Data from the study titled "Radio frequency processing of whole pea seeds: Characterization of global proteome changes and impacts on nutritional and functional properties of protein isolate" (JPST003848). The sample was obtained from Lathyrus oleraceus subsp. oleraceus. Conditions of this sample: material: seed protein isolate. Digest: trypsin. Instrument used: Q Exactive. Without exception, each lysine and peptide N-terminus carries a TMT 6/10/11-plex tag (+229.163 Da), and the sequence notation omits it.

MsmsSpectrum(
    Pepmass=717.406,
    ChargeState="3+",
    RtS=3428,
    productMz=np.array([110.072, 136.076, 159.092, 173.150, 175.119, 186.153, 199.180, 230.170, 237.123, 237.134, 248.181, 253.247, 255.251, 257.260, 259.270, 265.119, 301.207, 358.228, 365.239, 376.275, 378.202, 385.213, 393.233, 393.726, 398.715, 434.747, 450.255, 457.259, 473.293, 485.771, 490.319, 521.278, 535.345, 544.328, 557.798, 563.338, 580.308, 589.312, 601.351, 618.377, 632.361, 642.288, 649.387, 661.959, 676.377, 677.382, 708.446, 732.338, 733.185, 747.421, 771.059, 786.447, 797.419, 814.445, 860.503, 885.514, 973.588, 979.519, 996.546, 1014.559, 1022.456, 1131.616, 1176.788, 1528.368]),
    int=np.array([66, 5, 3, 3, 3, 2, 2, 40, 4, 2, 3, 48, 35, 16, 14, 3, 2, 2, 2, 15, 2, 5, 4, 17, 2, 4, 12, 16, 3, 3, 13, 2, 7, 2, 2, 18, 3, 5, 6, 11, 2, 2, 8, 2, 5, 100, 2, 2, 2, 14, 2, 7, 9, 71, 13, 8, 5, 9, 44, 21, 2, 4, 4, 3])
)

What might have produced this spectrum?
YGLNHVTYLIEQNK
Probability: 0.99

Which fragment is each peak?
110.072 -> imm(H) | 136.076 -> imm(Y) | 230.170 -> intact tag | 237.123 -> internal TY-CO | 237.134 -> internal HV | 265.119 -> internal TY | 365.239 -> a1 | 376.275 -> y1 | 378.202 -> internal TYL | 393.233 -> b1 | 398.715 -> b5-H2O++ | 450.255 -> b2 | 457.259 -> b6++ | 473.293 -> y2-NH3 | 490.319 -> y2 | 535.345 -> a3 | 563.338 -> b3 | 580.308 -> b8-H2O++ | 589.312 -> b8++ | 601.351 -> y3-NH3 | 618.377 -> y3 | 649.387 -> a4 | 677.382 -> b4 | 747.421 -> y4 | 786.447 -> a5 | 797.419 -> b5-NH3 | 814.445 -> b5 | 860.503 -> y5 | 973.588 -> y6 | 996.546 -> b7-H2O | 1014.559 -> b7

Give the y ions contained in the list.
y1, y2, y3, y4, y5 and y6.

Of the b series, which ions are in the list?
b1, b2, b3, b4, b5, b6, b7 and b8.

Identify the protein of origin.
60S ribosomal protein L7a (KIW84_073987, A0A9D4VQZ9, Pisum sativum), residues 179 to 192; it is shared, with other genes numbering 3.